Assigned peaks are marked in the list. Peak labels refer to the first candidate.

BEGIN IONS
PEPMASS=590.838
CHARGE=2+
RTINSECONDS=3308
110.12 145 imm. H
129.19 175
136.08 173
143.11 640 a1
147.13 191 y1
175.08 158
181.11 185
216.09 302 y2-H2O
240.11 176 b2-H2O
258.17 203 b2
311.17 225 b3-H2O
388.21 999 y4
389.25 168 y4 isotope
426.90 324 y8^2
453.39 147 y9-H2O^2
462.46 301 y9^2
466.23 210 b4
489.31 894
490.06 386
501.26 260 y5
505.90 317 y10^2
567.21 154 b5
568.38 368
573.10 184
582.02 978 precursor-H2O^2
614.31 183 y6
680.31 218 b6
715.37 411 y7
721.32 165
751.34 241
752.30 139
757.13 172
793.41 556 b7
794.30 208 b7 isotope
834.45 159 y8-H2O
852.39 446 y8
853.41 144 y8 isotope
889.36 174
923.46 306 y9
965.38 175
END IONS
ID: [Carbamidomethyl]-LSAHTILPGSK (prob. 80%)
Observed mass: 1179.661 Da

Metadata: Proteolysis: trypsin. Frag. method: HCD. Fragment masses are of low resolution, good to about 0.5 m/z.